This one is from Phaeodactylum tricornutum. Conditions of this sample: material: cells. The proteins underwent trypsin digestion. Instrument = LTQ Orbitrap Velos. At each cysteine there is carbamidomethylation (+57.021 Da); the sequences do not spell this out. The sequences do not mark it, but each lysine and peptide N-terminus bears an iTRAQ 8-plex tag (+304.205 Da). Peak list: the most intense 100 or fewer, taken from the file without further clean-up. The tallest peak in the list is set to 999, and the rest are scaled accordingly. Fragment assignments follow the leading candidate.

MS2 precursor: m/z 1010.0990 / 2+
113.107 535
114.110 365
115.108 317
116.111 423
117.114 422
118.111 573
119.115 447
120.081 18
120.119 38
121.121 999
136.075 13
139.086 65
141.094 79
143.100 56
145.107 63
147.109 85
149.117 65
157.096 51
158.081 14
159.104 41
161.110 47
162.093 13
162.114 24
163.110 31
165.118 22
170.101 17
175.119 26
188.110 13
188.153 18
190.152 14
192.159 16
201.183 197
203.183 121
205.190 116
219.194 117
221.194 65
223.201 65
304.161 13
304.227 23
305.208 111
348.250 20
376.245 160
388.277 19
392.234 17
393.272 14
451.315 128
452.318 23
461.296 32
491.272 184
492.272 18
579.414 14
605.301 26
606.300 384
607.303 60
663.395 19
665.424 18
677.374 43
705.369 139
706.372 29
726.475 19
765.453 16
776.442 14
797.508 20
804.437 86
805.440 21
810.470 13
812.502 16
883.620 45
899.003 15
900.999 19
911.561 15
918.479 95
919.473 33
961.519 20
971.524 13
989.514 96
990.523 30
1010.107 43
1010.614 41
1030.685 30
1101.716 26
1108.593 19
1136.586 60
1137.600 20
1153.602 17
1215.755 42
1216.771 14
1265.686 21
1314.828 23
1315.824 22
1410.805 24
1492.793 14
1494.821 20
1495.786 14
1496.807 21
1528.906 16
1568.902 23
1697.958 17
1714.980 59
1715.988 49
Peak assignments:
| m/z | ion |
|---|---|
| 113.107 | tag reporter |
| 114.110 | tag reporter |
| 115.108 | tag reporter |
| 116.111 | tag reporter |
| 117.114 | tag reporter |
| 118.111 | tag reporter |
| 119.115 | tag reporter |
| 120.119 | tag reporter |
| 121.121 | tag reporter |
| 348.250 | a_1 |
| 376.245 | b_1 |
| 451.315 | y_1 |
| 452.318 | y_1 isotope |
| 491.272 | b_2 |
| 492.272 | b_2 isotope |
| 606.300 | b_3 |
| 607.303 | b_3 isotope |
| 677.374 | a_4 |
| 705.369 | b_4 |
| 706.372 | b_4 isotope |
| 765.453 | int. NAFK |
| 776.442 | b_9-17^2+ |
| 804.437 | b_5 |
| 805.440 | b_5 isotope |
| 883.620 | y_2 |
| 918.479 | b_6 |
| 961.519 | a_7 |
| 989.514 | b_7 |
| 990.523 | b_7 isotope |
| 1030.685 | y_3 |
| 1101.716 | y_4 |
| 1108.593 | a_8 |
| 1136.586 | b_8 |
| 1215.755 | y_5 |
| 1314.828 | y_6 |
| 1315.824 | y_6 isotope |
| 1528.906 | y_8 |
| 1568.902 | b_9 |
Assignment: ADDVVNAFKK
Certainty: very strong
Runners-up: none in contention
Modified residues: only the fixed ones
Error: -4.7 ppm
Cleavages seen: 9 of 9
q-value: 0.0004
Protein's organism: Phaeodactylum tricornutum